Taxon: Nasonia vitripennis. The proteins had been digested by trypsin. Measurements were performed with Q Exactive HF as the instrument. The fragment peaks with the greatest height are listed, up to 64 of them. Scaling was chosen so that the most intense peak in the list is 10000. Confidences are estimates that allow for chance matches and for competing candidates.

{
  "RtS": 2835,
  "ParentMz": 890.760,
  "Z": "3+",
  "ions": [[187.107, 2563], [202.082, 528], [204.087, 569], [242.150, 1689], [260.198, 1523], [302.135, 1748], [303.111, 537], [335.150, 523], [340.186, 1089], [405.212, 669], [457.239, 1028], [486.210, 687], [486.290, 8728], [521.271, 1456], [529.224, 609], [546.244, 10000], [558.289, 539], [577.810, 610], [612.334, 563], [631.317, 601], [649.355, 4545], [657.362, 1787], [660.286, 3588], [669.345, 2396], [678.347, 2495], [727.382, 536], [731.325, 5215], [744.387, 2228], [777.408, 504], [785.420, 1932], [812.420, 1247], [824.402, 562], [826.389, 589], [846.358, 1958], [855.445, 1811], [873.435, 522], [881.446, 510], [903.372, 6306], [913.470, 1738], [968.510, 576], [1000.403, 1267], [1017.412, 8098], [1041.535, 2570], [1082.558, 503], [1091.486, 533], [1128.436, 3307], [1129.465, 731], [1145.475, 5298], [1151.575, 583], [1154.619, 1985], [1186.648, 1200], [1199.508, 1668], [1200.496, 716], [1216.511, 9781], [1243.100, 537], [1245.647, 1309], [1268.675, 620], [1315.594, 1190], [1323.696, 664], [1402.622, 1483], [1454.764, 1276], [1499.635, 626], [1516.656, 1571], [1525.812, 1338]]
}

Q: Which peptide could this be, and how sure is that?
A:
  SVDAGKVQQQLNSVAQNGDANPNC(+57.02)R [99%]

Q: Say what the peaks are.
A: y4 at 546.244 | y11 at 1216.511 | y9 at 1017.412 | y8 at 903.372 | y10 at 1145.475 | y6 at 731.325 | y5 at 660.286 | y10-NH3 at 1128.436 | b10 at 1041.535 | b2 at 187.107 | b13^2+ at 678.347 | b13-H2O^2+ at 669.345 | b11 at 1154.619 | y7 at 846.358 | b8 at 785.420 | b7 at 657.362 | b3 at 302.135 | b9 at 913.470 | internal QL at 242.150 | y11-NH3 at 1199.508 | y14 at 1516.656 | y13 at 1402.622 | b10^2+ at 521.271 | b15 at 1525.812 | b14 at 1454.764 | y9-NH3 at 1000.403 | y12 at 1315.594 | b9^2+ at 457.239 | y14-NH3 at 1499.635 | b12 at 1268.675 | b11^2+ at 577.810 | y4-NH3 at 529.224 | b6 at 558.289 | internal NS at 202.082 | y2 at 335.150

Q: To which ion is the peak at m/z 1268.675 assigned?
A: Ion: b12. m/z: 1268.675. Corresponds to the first 12 residues (SVDAGKVQQQLN), charge 1+.